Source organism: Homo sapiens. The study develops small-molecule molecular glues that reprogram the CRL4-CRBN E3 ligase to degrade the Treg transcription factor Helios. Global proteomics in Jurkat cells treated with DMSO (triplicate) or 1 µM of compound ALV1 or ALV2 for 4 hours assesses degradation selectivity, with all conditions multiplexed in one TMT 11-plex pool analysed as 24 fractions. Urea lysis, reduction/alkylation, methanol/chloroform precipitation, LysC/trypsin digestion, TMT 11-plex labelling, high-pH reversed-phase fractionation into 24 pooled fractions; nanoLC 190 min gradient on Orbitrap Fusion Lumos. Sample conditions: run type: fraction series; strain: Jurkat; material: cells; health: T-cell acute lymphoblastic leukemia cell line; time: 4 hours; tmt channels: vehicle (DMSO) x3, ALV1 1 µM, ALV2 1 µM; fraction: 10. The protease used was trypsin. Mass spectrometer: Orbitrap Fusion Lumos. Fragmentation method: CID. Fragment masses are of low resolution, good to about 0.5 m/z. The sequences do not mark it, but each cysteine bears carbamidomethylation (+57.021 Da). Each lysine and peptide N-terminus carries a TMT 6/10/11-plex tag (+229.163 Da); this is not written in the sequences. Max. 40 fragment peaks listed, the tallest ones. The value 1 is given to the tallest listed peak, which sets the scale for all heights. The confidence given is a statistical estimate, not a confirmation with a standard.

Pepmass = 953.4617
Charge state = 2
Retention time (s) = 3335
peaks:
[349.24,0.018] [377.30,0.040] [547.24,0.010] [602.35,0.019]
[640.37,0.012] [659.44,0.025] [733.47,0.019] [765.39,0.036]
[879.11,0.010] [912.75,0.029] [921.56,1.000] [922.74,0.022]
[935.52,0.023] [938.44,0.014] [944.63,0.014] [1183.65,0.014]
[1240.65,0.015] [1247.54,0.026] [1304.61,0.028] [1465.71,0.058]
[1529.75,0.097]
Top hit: FPQGPPSQM(+15.99)GSPMGSR (confidence 85%); else FPQGPPSQMGSPM(+15.99)GSR (confidence 5%)
Too few site-determining ions to place the modification firmly.
Calculated monoisotopic mass: 1904.9076 Da | Bond coverage: 4 of 15 | Protein: Paraspeckle component 1 (PSPC1, Q8WXF1) | Precursor neutral mass: 1904.909 Da | Order taken from the database: P2-Q3, P5-S11, P12-R16
Ion assignments (top candidate): 547.24 (y5) | 1247.54 (y12) | 1304.61 (y13) | 1529.75 (y15) | 765.39 (y15^2) | 377.30 (b1) | 602.35 (b3) | 659.44 (b4) | 349.24 (a1)